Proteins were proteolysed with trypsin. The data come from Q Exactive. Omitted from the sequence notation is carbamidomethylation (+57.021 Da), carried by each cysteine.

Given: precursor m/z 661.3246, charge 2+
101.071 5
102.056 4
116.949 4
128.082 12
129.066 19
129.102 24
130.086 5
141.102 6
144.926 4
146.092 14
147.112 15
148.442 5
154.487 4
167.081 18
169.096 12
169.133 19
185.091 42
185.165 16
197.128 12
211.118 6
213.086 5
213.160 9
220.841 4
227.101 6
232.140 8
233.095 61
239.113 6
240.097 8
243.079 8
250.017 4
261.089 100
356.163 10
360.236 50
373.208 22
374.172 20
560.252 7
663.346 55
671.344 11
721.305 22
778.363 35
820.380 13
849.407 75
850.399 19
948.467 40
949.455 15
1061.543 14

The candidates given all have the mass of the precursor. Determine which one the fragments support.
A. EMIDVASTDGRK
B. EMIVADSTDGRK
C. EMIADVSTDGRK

Pick B, EMIVADSTDGRK.

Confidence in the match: firm
Annotation: [(147.11, "y1"), (360.24, "y3"), (663.35, "y6"), (778.36, "y7"), (849.41, "y8"), (948.47, "y9"), (1061.54, "y10"), (261.09, "b2"), (374.17, "b3"), (129.10, "y1-H2O"), (130.09, "y1-NH3"), (243.08, "b2-H2O"), (356.16, "b3-H2O"), (102.06, "a1"), (233.10, "a2"), (185.17, "internal IV-CO"), (213.16, "internal IV")]